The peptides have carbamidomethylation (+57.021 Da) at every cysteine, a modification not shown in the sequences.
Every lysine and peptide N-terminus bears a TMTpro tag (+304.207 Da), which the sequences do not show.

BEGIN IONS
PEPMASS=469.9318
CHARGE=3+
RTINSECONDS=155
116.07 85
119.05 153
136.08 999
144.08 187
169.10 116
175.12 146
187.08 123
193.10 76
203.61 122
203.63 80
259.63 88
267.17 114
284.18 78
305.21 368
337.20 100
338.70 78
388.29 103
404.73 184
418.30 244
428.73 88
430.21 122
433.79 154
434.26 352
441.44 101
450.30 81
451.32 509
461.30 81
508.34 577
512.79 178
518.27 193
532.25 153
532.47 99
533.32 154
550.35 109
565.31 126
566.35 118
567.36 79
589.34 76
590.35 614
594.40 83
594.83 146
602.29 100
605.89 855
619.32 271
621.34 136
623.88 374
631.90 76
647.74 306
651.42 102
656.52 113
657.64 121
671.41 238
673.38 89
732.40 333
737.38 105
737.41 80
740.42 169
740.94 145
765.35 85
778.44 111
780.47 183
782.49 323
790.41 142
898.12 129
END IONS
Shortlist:
#1 EVGM(+15.99)YGK, 0.99
PTMs: oxidation on M4
Chemical formula: C50[13C]14H104N10[15N]4O18S
Mass error: +0.8 ppm
Bond coverage: 6 of 6
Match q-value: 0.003
Protein match: DNA damage-binding protein 1 (DDB1, Q16531)
Residues: 54-60
Ion assignments: 136.08 (imm. Y), 305.21 (intact tag), 434.26 (b1+), 451.32 (y1+), 508.34 (y2+), 533.32 (b2+), 590.35 (b3+), 671.41 (y3+), 673.38 (b4-CH4SO+), 737.38 (b4+)

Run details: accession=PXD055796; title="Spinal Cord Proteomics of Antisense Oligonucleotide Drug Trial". Taxonomy: Homo sapiens. Sample conditions: run type: fraction series; material: spinal cord tissue; extract: high-pH reversed-phase peptide fraction; fraction: 87. enzyme=trypsin. Instrument: Orbitrap Astral (fragmentation by HCD).